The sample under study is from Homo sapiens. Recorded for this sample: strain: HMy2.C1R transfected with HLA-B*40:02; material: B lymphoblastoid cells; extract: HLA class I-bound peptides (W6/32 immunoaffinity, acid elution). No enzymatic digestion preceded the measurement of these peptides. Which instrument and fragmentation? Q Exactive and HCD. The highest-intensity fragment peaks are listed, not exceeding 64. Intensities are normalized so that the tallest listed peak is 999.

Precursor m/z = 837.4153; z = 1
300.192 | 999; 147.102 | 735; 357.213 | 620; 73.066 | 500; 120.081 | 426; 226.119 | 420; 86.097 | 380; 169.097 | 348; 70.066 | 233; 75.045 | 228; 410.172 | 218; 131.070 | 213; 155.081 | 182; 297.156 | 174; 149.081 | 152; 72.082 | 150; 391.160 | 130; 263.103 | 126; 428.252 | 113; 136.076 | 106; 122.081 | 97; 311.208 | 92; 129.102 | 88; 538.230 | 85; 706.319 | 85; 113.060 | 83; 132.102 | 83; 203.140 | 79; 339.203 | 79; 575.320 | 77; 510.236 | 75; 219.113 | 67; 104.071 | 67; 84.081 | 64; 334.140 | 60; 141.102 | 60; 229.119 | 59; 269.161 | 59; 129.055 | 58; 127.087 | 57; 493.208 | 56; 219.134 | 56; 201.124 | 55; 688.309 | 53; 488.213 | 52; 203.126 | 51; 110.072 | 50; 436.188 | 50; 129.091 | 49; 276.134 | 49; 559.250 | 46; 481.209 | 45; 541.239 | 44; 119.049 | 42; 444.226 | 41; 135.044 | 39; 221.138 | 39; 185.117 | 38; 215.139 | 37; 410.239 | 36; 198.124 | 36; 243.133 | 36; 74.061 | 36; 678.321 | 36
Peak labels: 132.102 -> y1 +I | 203.140 -> y2 +A | 300.192 -> y3 +P | 357.213 -> y4 +G | 428.252 -> y5 +A | 575.320 -> y6 +F | 263.103 -> b2 +FD | 410.172 -> b3 +F | 481.209 -> b4 +A | 538.230 -> b5 +G | 706.319 -> b7 +PA | 339.203 -> y4-H2O | 688.309 -> b7-H2O | 510.236 -> a5 | 678.321 -> a7 | 127.087 -> int. GP-CO | 141.102 -> int. PA-CO | 155.081 -> int. GP | 169.097 -> int. PA | 219.113 -> int. FA | 226.119 -> int. AGP | 276.134 -> int. FAG | 297.156 -> int. AGPA | 334.140 -> int. DFA | 391.160 -> int. DFAG | 70.066 -> immonium P | 86.097 -> immonium L/I | 120.081 -> immonium F
Possible peptides:
1. FDFAGPAI [almost certain, 99%]
Monoisotopic mass: 836.4069 Da
Source protein: Non-selective voltage-gated ion channel VDAC2 (VDAC2, P45880)
Protein positions: 142-149
Protein's organism: Homo sapiens
Precursor neutral mass: 836.408 Da